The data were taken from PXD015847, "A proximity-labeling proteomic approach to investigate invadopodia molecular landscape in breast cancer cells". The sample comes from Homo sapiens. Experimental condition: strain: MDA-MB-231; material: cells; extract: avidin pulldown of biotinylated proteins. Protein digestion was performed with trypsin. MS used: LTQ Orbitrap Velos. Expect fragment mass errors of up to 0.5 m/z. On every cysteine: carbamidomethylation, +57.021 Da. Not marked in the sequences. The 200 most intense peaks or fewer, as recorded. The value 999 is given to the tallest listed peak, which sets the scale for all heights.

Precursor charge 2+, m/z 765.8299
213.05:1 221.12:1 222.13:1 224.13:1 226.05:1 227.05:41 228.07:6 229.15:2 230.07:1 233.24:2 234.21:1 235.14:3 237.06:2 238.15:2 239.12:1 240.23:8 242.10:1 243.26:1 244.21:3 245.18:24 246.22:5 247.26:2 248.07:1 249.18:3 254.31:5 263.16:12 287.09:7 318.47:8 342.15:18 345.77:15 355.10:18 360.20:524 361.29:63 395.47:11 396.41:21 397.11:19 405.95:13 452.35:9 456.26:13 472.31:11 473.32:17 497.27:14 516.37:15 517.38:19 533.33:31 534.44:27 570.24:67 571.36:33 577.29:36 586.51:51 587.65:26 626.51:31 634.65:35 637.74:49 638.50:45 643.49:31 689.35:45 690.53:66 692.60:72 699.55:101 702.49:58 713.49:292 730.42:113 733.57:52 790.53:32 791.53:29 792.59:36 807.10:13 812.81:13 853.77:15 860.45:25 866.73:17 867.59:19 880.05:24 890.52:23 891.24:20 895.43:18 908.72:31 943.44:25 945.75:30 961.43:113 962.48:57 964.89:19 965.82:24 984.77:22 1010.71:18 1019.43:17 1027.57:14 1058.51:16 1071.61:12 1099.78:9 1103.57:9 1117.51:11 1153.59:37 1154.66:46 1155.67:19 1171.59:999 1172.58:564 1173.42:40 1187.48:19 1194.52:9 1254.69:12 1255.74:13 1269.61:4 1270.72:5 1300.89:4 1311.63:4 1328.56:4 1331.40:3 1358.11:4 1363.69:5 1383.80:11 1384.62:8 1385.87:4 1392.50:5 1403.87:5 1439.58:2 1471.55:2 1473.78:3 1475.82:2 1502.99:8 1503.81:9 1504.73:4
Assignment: DEGGGGSSSQDHGGRK (85%)
Modifications: none; Chemical formula: C57H91N23O27; Calculated monoisotopic mass: 1529.6455 Da; Precursor mass error: -0.1 ppm; Cleavages seen: 3 of 15; Protein match: G patch domain-containing protein 8 (GPATCH8, Q9UKJ3); Location: 770-785; Order not fixed by the main ion series: D1-E2, G5-G13, G14-K16
Peak identities:
b2-H2O 227.05
b2 245.18
y3 360.20
y3 isotope 361.29
y15-H2O++ 699.55
b13-H2O 1153.59
b13 1171.59
y12 1172.58
y12 isotope 1173.42